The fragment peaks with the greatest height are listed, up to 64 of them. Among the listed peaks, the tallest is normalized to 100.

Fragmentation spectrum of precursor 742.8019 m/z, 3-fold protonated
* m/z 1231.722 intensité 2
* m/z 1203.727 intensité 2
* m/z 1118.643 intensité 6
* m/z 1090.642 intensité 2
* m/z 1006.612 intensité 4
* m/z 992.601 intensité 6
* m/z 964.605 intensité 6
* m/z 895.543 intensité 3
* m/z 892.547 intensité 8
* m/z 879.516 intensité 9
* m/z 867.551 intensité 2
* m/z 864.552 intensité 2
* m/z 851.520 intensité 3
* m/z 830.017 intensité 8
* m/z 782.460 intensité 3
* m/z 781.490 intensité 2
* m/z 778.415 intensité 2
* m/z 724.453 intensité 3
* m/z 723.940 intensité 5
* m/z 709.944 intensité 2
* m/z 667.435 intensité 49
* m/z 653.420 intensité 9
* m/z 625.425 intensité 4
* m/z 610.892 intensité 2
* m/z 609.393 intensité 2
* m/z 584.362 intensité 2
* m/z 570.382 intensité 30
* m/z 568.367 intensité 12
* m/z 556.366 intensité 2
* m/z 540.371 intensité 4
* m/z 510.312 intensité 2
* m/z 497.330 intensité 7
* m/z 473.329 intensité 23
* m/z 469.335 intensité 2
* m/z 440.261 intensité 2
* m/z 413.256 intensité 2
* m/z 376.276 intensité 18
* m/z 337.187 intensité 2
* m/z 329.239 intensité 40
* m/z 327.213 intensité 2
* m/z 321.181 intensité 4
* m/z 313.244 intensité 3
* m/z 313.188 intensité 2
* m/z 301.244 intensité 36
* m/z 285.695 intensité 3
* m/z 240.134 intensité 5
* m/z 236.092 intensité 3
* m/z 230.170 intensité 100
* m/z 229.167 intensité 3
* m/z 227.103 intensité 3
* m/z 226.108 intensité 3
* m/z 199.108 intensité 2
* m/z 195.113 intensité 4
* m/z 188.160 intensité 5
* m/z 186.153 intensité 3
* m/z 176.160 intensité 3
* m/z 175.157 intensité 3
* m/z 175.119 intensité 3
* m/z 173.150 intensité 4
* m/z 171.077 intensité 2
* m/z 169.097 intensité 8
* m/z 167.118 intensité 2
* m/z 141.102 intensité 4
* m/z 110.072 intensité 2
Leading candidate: [TMT6plex]-VPAAPPTK[TMT6plex]PEIPPPK[TMT6plex]
Certainty: confident, 99%
Calculated mass: 2225.3756 Da | Mass error: +3.7 ppm | Share of listed intensity explained: 80% | Protein match: Titin (Ttn, A2ASS6) | Species: Mus musculus
Fragment matches: {"int. PA-CO": 141.10, "int. PP-CO": 167.12, "int. PA": 169.10, "int. PP": 195.11, "int. PT": 199.11, "int. PE": 227.10, "tag ion": 230.17, "int. PAA": 240.13, "y3++": 285.70, "a1": 301.24, "b1": 329.24, "int. PAAP": 337.19, "y1": 376.28, "a3": 469.34, "y2": 473.33, "b3": 497.33, "a4": 540.37, "int. PTK[TMT6plex]": 556.37, "b4": 568.37, "y3": 570.38, "int. K[TMT6plex]PE": 584.36, "b8++": 610.89, "int. PPTK[TMT6plex]": 653.42, "y4": 667.44, "b10++": 723.94, "y9-NH3++": 724.45, "y10++": 781.49, "int. PTK[TMT6plex]PE": 782.46, "y11++": 830.02, "int. PPTK[TMT6plex]PE": 879.52, "int. PTK[TMT6plex]PEI": 895.54, "y7": 1006.61}

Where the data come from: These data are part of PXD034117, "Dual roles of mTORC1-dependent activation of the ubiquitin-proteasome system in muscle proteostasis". Taxon: Mus musculus. Experimental condition: material: skeletal muscle. Digestion was done with trypsin. Which instrument? Q Exactive HF.